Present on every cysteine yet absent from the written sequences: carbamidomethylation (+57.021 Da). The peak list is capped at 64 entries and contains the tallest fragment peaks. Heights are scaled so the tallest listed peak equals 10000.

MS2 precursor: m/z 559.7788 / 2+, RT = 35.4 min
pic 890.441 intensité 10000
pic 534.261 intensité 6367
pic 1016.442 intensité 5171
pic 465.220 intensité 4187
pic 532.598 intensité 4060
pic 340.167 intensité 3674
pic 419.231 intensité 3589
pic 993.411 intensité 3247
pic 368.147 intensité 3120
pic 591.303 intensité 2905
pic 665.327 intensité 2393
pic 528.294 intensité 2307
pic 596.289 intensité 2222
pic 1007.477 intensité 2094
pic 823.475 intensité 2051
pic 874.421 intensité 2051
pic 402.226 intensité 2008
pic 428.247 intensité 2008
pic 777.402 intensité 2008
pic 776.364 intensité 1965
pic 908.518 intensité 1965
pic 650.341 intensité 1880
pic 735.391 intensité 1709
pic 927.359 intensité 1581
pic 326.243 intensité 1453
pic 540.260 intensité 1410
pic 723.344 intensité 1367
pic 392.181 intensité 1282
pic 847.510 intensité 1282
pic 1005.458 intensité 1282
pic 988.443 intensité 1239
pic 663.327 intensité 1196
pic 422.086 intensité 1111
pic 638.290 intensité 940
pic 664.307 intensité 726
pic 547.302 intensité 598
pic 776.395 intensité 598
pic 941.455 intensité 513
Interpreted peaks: 890.441 y7+ | 534.261 y4+ | 1005.458 y8+ | 988.443 y8-NH3+ | 776.395 y6+
Possible peptides:
  LDNLEDPFR: very high, 99%
Mods: none
Mass error: +2.4 ppm
Explained intensity: 22%
Organism: Brucella abortus
Measured neutral mass: 1117.543 Da
Residues the ladder does not order: L4-E5, D6-R9

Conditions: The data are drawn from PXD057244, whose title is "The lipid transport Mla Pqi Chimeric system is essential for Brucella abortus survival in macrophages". Organism of origin: Brucella abortus. Recorded for this sample: material: cell lysate; extract: Strep-tag affinity pull-down of MpcA (MagStrep XT beads). The digestion used trypsin. Data acquired on timsTOF Pro.